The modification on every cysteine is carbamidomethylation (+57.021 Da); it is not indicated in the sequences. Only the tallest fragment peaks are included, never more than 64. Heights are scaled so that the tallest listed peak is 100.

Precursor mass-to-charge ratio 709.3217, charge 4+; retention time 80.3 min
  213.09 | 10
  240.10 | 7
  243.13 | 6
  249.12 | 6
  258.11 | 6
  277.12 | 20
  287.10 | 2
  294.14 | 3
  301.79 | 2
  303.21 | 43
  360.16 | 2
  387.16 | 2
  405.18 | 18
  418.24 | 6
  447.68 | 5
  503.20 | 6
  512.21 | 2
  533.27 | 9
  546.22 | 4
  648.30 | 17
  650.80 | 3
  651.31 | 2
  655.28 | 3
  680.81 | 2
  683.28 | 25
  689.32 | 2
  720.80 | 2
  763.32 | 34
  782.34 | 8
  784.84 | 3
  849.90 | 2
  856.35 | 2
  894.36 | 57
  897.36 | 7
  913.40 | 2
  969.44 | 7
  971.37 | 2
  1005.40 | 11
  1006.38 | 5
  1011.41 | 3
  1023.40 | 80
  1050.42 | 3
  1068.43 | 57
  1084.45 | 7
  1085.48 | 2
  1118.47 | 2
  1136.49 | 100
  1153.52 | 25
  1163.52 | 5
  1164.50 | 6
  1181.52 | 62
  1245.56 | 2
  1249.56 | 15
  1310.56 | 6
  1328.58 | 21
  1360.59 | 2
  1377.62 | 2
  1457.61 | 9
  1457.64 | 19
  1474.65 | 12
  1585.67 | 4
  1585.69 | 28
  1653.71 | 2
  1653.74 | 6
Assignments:
303.21,y2
418.24,y3
533.27,y4
648.30,y5
763.32,y6
894.36,y7
447.68,y7++
1023.40,y8
512.21,y8++
1136.49,y9
1249.56,y10
1377.62,y11
689.32,y11++
1653.74,y13
969.44,y16++
213.09,b2
360.16,b3
546.22,b5
683.28,b6
782.34,b7
897.36,b8
1011.41,b9
1068.43,b10
1181.52,b11
1328.58,b12
1457.64,b13
1585.69,b14
849.90,b15++
1005.40,y8-H2O
1006.38,y8-NH3
503.20,y8-H2O++
1118.47,y9-H2O
1360.59,y11-NH3
680.81,y11-NH3++
1050.42,b10-H2O
1163.52,b11-H2O
1164.50,b11-NH3
1310.56,b12-H2O
720.80,b13-NH3++
784.84,b14-NH3++
1085.48,b19-NH3++
655.28,a6
1153.52,a11
240.10,internal EQ-H2O
243.13,internal LE
249.12,internal FE-CO
258.11,internal EQ
277.12,internal FE
287.10,internal DNG
387.16,internal FEQ-H2O
405.18,internal FEQ
Possible peptides:
1) PDFGEHVDNGIFEQILEMDDDDKR (high, 99%)
Mods: none
Elemental formula: C121H180N32O45S
Calculated monoisotopic mass: 2833.2501 Da
Intensity explained: 94%
Bond coverage: 20 of 23
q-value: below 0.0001
Organism: Sordaria macrospora
Precursor neutral mass: 2833.258 Da
Cleavage: one end was not made by the enzyme

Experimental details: The sample comes from Sordaria macrospora. The sample: strain: R19027 (wild type); genotype: wild type; genome: PRJNA391581; material: mycelium; time: 7 days; medium: BMM liquid medium; method: trypsin digestion, pH 8. Protease used: trypsin.